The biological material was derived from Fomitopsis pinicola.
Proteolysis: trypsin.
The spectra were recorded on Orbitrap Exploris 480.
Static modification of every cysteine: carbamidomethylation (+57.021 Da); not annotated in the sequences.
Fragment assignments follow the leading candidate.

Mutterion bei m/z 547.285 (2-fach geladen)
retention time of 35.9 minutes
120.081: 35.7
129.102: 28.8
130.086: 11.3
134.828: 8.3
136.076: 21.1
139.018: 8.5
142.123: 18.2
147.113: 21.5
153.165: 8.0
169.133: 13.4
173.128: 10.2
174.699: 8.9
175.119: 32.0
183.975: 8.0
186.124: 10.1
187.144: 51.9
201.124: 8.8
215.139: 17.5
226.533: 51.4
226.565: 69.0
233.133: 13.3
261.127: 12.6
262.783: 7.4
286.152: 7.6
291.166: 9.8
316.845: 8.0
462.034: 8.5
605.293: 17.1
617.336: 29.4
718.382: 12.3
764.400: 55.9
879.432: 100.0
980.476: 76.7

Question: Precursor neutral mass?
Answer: 1092.555 Da. Working: subtract the proton mass 1.00728 from the m/z, then multiply by 2.

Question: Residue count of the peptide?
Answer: 9 residues long.

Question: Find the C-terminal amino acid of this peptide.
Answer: It is arginine (R).

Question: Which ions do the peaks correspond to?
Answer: 175.12 y1 +R, 617.34 y5, 764.40 y6 +F, 879.43 y7 +D, 980.48 y8 +T, 215.14 b2 +IT, 286.15 y2-NH3, 187.14 a2, 120.08 imm. F

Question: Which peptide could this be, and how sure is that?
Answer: ITDFSNIQR
Posterior probability: 0.99
Next best: none close

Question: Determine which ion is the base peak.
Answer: m/z 879.432 = y7; the last 7 residues (DFSNIQR), charge 1+.

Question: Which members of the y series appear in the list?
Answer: y1, y5, y6, y7 and y8.

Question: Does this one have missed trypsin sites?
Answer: Zero.